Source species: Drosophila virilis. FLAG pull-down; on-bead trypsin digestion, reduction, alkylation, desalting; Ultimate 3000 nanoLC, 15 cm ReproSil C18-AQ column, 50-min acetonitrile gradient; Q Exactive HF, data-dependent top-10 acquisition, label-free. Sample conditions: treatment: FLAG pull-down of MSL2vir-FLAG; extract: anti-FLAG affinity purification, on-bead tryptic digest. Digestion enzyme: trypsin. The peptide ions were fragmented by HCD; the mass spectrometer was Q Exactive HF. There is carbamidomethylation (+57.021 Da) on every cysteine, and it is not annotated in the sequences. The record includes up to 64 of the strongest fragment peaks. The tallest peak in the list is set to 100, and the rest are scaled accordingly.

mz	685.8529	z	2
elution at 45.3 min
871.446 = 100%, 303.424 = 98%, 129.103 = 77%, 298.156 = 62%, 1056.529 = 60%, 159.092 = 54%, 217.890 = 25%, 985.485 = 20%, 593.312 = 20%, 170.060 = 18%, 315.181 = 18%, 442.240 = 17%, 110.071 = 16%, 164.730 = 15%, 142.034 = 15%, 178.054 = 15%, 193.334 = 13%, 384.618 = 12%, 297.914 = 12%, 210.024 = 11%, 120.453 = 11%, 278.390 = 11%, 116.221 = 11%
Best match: WKANPFGGASHAK
Assignment confidence: probable, 90%
Molecular formula: C63H91N19O16
Calculated mass: 1369.6891 Da
Intensity explained: 60%
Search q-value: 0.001
Protein match: Small ribosomal subunit protein uS12 (Dvir\GJ22302, B4LLE1)
Location: 36-48
Taxon: Drosophila virilis
Peak assignments: 110.07 imm H, 129.10 y1-H2O, 159.09 imm W, 298.16 b2-NH3, 315.18 b2, 442.24 y4, 871.45 y9, 985.49 y10, 1056.53 y11